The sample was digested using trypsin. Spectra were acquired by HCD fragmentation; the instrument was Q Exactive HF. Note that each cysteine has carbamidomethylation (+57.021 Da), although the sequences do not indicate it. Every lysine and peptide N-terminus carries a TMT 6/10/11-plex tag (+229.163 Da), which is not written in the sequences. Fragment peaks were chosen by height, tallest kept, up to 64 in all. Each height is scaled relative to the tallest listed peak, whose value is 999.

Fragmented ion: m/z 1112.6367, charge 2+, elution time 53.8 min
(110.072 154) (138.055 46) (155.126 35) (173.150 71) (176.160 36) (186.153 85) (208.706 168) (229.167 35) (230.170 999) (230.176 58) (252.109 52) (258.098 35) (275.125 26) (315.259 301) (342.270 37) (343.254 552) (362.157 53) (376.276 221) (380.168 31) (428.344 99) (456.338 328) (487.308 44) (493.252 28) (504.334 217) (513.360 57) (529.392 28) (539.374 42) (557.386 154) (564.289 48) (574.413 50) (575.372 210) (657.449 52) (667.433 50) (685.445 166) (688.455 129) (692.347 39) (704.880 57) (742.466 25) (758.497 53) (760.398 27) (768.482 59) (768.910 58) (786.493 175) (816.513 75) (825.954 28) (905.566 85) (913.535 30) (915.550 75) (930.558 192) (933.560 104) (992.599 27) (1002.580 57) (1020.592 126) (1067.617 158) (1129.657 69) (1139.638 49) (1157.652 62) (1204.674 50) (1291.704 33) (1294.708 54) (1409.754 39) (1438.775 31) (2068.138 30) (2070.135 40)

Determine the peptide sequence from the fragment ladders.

For the precursor at m/z 1112.6367 in charge state 2+, the neutral mass is 2223.259 Da.

y ladder, read from the C-terminal end, beginning with water plus a proton (19.018):
y1 376.276: +357.258 = K(+229.16)
y2 504.334: +128.058 = Q
y3 575.372: +71.038 = A
y4 688.455: +113.083 = L/I
y5 816.513: +128.058 = Q
y6 930.558: +114.045 = N
y7 1067.617: +137.059 = H
y8 1204.674: +137.057 = H
y9 1291.704: +87.030 = S
y10 1438.775: +147.071 = F
Final y -> MH+: 785.49 = unidentified residues

b-ion series, N-terminus onward, starting at 1.007 (a proton):
b1 343.254: +342.247 = L/I with the terminal +229.16
b2 456.338: +113.084 = L/I
b3 557.386: +101.048 = T
b4 685.445: +128.059 = Q
b5 786.493: +101.048 = T
b6 933.560: +147.067 = F
b7 1020.592: +87.032 = S
b8 1157.652: +137.060 = H
b9 1294.708: +137.056 = H

LITQTFSHHNQLAQK, calculated mass 2223.253 Da, is the peptide that was matched. Caveat: nothing in these steps tells L from I.

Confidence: very high
Peak labels: tag ion (230.170); b1 (343.254); b2 (456.338); a1 (315.259); y1 (376.276); y2 (504.334); y3 (575.372); y6 (930.558); b5 (786.493); b4 (685.445); y7 (1067.617); b3 (557.386); imm(H) (110.072); y4 (688.455); b7 (1020.592); b6 (933.560); a2 (428.344); a6 (905.566); y5 (816.513); b6-H2O (915.550); a8 (1129.657); b8 (1157.652); b5-H2O (768.482); b11(2+) (768.910); b10(2+) (704.880); b7-H2O (1002.580); b9 (1294.708); int SHH (362.157); a5 (758.497); int HN (252.109); a4 (657.449); b4-H2O (667.433); y8 (1204.674); b8-H2O (1139.638); y2-NH3 (487.308); b3-H2O (539.374); y9 (1291.704); y10 (1438.775); int HNQ (380.168); y6-NH3 (913.535); a3 (529.392); int HNQL (493.252); b11-NH3(2+) (760.398); a7 (992.599); int HH (275.125)